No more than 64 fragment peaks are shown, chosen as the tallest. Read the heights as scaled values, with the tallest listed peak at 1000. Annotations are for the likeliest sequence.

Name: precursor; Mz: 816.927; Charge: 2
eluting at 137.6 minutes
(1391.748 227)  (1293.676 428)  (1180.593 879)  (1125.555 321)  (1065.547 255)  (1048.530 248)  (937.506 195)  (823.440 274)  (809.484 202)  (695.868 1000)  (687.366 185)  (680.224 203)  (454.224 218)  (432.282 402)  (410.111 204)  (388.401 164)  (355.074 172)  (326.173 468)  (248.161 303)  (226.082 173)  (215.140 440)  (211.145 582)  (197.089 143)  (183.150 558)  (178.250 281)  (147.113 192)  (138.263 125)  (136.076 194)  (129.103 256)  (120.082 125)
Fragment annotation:
129.103	y(1)-H2O
136.076	imm. Y
147.113	y(1)
183.150	internal-LP-CO
211.145	internal-LP
215.140	a(2)
248.161	y(2)
326.173	internal-PLD
432.282	y(4)
695.868	y(12)(2+)
937.506	y(8)
1048.530	y(9)-NH3
1065.547	y(9)
1180.593	y(10)
1293.676	y(11)
Proposed peptide: ELPLDQNYIDALTK
Probability correct: 99%
Modified residues: none
Elemental formula: C73H117N17O25
Theoretical neutral mass: 1631.8407 Da
Explained intensity: 68%
Residues the ladder does not order: E1-L2, N7-D10, A11-L12

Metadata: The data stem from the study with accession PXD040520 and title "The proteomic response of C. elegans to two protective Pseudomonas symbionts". The biological material was derived from Caenorhabditis elegans. Conditions of this sample: material: whole body; genotype: wild type; treatment: Pseudomonas lurida MYb11; time: 12 h post L4 (young adult); medium: peptone-free medium plates. Digestion: trypsin. The mass spectrometer used was Orbitrap Fusion Lumos, with HCD as the fragmentation method.